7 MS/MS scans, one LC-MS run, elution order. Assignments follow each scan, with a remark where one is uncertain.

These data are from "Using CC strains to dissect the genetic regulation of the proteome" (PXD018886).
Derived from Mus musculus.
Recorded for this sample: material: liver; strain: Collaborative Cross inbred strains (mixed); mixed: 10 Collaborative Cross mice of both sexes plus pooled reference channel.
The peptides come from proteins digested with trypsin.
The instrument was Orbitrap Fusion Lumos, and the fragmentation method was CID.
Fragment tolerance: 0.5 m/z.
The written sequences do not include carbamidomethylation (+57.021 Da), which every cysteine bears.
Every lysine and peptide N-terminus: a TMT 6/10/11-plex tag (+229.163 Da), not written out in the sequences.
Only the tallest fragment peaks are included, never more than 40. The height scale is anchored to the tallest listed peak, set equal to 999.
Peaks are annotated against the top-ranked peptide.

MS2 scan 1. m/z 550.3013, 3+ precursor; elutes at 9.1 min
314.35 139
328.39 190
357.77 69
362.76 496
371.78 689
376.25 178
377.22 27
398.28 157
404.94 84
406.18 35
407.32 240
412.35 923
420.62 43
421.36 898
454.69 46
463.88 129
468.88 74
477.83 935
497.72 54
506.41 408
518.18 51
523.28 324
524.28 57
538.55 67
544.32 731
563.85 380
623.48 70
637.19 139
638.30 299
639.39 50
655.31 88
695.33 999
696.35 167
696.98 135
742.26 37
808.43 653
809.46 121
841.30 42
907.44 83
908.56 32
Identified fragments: y1 376.25 | y2 523.28 | y3 638.30 | y4 695.33 | y5 808.43 | y5^2 404.94 | y6 907.44 | y6^2 454.69 | b2 518.18 | b3 655.31 | b3^2 328.39 | b4 742.26 | b4^2 371.78 | b5 841.30 | b5^2 421.36 | b6^2 477.83 | b7^2 506.41 | b8^2 563.85 | b5-H2O^2 412.35 | b6-H2O^2 468.88 | b9^2 or b3-H2O 637.19 | p-H2O^3 544.32 | y1 13C 377.22 | y2 13C 524.28 | y3 13C 639.39 | y4 13C 696.35 | y5 13C 809.46 | y6 13C 908.56
Plausible peptides:
1) CQHSVLGDFK [near certain, 99%]
Precursor mass error: +0.7 ppm
Precursor neutral mass: 1647.882 Da

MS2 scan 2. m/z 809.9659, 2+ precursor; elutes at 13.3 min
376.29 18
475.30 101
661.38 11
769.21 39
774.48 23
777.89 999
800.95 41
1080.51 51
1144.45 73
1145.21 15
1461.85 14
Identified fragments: y1 376.29 | y2 475.30 | y4 661.38 | y5 774.48 | b9 1144.45 | p-H2O^2 800.95
Plausible peptides:
1) PASNM(ox)VIADVK [very likely, 90%]
Precursor mass error: +0.4 ppm
Precursor neutral mass: 1617.917 Da

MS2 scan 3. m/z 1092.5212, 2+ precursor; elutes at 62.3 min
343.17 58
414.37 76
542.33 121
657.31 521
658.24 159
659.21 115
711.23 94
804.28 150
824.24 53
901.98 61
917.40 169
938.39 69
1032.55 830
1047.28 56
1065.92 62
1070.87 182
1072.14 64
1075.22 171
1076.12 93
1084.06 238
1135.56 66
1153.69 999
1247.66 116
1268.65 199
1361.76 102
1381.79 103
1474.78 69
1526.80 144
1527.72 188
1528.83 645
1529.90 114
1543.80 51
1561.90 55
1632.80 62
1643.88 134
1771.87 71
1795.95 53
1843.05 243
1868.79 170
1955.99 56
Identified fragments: b2 414.37
Plausible peptides:
1) SPEDTAAYFCIYTYPR via the M+1 peak [long shot, 35%]
2) FCESPTSDLEMRGGRGR [long shot, 5%]
3) another sequence or form [toss-up, 60%]
Precursor neutral mass: 2183.028 Da (M+1 peak)

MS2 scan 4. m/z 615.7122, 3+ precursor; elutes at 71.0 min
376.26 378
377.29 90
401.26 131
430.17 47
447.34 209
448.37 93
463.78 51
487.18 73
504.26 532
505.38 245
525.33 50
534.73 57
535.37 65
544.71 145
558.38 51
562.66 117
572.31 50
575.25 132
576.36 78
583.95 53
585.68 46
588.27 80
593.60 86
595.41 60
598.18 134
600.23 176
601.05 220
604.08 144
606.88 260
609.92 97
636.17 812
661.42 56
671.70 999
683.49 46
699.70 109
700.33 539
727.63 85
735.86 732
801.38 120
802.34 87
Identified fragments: y1 376.26 | y2 447.34 | y3 504.26 | y4 575.25 | y10^2 572.31 | b4 588.27 | b10^2 600.23 | b11^2 636.17 | b12^2 671.70 | b13^2 700.33 | b14^2 735.86 | y3-NH3 487.18 | y4-NH3 558.38 | b9-H2O^2 534.73 | p-H2O^3 609.92 | y1 13C 377.29 | y3 13C 505.38
Plausible peptides:
1) ISTGNIITGLAAGAK [near certain, 99%]
Precursor mass error: +0.6 ppm
Precursor neutral mass: 1844.115 Da

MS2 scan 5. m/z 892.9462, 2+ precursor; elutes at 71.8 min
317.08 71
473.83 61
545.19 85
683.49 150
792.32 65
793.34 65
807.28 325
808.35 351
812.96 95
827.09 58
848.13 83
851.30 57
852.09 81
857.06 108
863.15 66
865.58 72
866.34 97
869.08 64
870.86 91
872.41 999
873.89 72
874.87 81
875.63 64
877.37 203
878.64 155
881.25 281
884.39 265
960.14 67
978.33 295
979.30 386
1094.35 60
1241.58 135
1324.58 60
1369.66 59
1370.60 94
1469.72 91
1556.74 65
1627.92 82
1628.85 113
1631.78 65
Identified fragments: y7 792.32 | y8 978.33 | y11 1369.66 | b1 317.08 | b3 545.19 | b5 807.28
Plausible peptides:
1) SVEFDWCAVSSIR [likely, 70%]
2) another sequence or form [long shot, 30%]
Precursor neutral mass: 1783.878 Da

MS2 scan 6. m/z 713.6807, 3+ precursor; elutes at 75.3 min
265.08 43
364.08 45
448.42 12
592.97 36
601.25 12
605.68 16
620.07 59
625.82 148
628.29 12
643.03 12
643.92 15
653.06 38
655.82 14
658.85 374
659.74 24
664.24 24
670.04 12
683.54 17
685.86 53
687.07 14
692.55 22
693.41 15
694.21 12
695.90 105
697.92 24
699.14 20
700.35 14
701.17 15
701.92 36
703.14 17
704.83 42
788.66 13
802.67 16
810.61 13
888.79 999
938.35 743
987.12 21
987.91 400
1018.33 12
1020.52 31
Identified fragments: none made
Plausible peptides: not identified
Precursor neutral mass: 2138.020 Da

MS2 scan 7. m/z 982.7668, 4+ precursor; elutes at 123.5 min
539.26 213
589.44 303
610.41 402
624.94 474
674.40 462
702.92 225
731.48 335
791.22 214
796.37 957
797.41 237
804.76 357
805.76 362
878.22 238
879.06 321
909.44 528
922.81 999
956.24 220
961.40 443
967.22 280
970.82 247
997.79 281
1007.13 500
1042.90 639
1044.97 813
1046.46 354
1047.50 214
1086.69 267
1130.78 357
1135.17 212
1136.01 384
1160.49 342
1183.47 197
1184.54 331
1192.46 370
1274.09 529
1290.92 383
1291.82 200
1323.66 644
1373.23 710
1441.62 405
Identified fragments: y2 539.26 | y3 610.41 | y4 796.37 | y5 909.44 | y6 1046.46 | y17^2 1160.49 | y20^2 1290.92 | b7^2 589.44 | b8^2 624.94 | b9^2 674.40 | b10^2 702.92 | b11^2 731.48 | b12^2 804.76 | b13^2 878.22 | b16^2 1042.90 | b18^2 1136.01 | b19^2 1192.46 | b20^2 1274.09 | b21^2 1323.66 | b22^2 1373.23 | b23^2 1441.62 | b25^3 1044.97 | b27^3 1130.78 | y24-H2O^3 or y24-NH3^3 997.79 | y7 or b19-H2O^2 1183.47 | y4 13C 797.41 | y6 13C 1047.50
Plausible peptides:
1) YRQENQEAVGGFFSQ(deam)IGELYVVHHLWAYK [likely, 70%]
2) YRQENQEAVGGFFSQIGELYVVHHLWAYK via the M+1 peak [long shot, 20%]
Precursor neutral mass: 3927.038 Da